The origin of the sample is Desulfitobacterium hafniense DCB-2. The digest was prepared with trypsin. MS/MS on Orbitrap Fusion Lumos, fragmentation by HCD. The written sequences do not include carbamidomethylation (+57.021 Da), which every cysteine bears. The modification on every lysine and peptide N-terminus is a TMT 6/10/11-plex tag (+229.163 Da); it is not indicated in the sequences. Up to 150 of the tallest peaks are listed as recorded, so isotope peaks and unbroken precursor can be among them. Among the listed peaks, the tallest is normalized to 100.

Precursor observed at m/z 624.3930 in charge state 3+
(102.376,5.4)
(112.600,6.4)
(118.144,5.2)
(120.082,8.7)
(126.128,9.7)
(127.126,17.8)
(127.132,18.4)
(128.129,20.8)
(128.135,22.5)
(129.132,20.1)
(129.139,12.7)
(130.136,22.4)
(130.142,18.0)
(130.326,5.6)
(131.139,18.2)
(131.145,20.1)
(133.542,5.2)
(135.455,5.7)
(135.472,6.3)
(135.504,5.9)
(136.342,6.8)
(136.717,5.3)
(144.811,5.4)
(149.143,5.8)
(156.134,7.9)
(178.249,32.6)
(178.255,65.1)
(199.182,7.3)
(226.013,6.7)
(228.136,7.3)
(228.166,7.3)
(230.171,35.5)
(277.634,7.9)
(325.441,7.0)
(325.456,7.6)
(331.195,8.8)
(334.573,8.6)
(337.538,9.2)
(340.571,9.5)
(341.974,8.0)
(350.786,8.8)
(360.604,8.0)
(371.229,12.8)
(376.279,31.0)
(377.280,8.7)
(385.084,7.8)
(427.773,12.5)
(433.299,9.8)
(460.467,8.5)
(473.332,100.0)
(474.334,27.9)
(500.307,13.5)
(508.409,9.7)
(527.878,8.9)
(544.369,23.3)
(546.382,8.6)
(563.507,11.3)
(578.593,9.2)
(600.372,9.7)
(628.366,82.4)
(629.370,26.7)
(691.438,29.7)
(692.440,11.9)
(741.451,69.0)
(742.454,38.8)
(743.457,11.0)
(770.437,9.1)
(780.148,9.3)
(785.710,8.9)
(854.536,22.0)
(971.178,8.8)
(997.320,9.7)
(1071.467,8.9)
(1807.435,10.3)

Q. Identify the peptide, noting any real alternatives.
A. AAAGQLLLNVFAPK, probability 0.99

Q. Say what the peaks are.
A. 376.279 y1 +K, 473.332 y2 +P, 544.369 y3 +A, 691.438 y4 +F, 500.307 b4, 628.366 b5 +Q, 741.451 b6 +L, 854.536 b7 +L, 600.372 a5, 228.136 internal LN, 120.082 Imm-F, 230.171 intact tag, 126.128 reporter ion, 127.126 reporter ion, 127.132 reporter ion, 128.129 reporter ion, 128.135 reporter ion, 129.132 reporter ion, 129.139 reporter ion, 130.136 reporter ion, 130.142 reporter ion, 131.139 reporter ion, 131.145 reporter ion, 377.280 y1 13C, 474.334 y2 13C, 629.370 b5 13C, 692.440 y4 13C, 742.454 b6 13C, 743.457 b6 13C2

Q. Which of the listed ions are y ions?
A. y1, y2, y3 and y4.

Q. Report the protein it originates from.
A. Efflux transporter, RND family, MFP subunit (Dhaf_4678, B8FXS4), residues 269 to 282.

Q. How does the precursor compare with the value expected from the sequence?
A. Theoretical m/z = 624.3888, thus error = +6.7 ppm.